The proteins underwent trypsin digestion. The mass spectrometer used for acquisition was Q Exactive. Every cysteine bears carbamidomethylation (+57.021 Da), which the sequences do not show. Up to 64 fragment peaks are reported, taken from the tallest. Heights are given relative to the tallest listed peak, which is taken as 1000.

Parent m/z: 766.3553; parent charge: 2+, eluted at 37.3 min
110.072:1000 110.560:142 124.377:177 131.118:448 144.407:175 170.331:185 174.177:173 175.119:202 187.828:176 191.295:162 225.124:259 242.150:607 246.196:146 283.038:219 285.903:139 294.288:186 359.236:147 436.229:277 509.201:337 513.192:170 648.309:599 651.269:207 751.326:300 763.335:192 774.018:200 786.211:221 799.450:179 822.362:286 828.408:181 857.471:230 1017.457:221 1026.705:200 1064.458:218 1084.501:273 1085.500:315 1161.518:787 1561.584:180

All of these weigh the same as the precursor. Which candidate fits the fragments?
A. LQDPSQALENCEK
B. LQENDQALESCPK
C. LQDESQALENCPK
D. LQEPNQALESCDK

Best fit: D

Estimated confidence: confident
Interpreted peaks: b2-NH3 at 225.124; b2 at 242.150; y4 at 509.201; y6 at 751.326; y7 at 822.362; y9 at 1064.458; y10 at 1161.518